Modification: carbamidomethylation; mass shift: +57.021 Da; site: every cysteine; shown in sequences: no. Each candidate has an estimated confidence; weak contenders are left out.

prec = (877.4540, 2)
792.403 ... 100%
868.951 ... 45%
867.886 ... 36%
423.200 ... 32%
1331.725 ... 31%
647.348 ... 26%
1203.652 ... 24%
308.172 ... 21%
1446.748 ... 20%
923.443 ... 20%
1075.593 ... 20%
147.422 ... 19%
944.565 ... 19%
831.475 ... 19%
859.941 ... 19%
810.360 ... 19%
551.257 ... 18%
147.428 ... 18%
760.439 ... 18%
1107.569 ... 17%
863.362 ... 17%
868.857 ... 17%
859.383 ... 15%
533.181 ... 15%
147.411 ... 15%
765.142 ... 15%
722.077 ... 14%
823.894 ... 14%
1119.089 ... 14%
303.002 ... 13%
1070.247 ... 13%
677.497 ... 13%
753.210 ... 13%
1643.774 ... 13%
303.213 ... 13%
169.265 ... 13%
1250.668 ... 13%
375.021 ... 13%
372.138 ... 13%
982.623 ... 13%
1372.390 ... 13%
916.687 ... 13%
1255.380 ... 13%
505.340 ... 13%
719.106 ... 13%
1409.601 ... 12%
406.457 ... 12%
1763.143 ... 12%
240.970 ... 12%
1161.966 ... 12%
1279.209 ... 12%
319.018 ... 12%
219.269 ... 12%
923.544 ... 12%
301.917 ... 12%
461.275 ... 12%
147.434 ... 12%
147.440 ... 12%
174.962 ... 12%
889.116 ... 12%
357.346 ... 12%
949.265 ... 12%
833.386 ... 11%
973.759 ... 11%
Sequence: AVHDQQMLALSEQKR, secure
Formula: C73H124N24O24S
Monoisotopic mass: 1752.8941 Da
Mass error: -0.4 ppm
Share of listed intensity explained: 42%
Cleavages seen: 10 of 14
Observed mass: 1752.893 Da
Residues whose order the peaks leave open: A1-V2, S11-Q13, K14-R15
Explained peaks: 303.21 y2 | 647.35 y5 | 760.44 y6 | 831.48 y7 | 944.57 y8 | 1075.59 y9 | 1203.65 y10 | 1331.73 y11 | 1446.75 y12 | 792.40 y13(2+) | 308.17 b3 | 423.20 b4 | 551.26 b5 | 810.36 b7 | 923.44 b8 | 1107.57 b10 | 868.95 precursor-NH3(2+)

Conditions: Conditions of this sample: run type: standard. Ion dissociation was performed by HCD. The peptides are synthetic standards.